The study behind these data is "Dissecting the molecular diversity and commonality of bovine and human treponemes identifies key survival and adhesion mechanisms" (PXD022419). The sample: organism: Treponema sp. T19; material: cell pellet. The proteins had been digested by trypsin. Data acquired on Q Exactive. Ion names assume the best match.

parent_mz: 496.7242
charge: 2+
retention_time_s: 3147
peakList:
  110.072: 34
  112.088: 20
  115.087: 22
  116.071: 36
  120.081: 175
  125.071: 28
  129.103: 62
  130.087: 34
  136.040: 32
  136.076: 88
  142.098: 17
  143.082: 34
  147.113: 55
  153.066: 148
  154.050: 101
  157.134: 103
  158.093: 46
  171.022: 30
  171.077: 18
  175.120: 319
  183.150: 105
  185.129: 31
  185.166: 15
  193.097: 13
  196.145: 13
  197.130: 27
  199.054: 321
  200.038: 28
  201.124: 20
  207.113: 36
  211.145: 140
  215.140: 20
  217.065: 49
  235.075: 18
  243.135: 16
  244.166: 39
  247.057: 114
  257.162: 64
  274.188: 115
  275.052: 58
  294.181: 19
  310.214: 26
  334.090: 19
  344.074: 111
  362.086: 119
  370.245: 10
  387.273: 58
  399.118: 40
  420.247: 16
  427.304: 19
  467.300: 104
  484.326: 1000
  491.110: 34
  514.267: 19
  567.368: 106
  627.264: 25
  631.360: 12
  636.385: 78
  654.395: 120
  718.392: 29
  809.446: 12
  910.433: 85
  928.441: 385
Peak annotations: y1+ at 175.12, y2+ at 274.19, y3+ at 387.27, y4+ at 484.33, y5+ at 631.36, y6+ at 718.39, b2+ at 275.05, b3+ at 362.09, y1-NH3+ at 158.09, y2-NH3+ at 257.16, y3-NH3+ at 370.25, y4-NH3+ at 467.30, y6-CH4SO+ at 654.40, b3-H2O+ at 344.07, b4-H2O+ at 491.11, a2+ at 247.06, a3+ at 334.09, int PL-CO at 183.15, int PL at 211.15, int SM(ox)-H2O at 217.07, int SM(ox) at 235.08, int PLV at 310.21, imm(R-NH3) at 112.09
Proposed sequence: C(pyrocam)MSM(ox)PLVR
ID confidence: 75%
Competing matches: -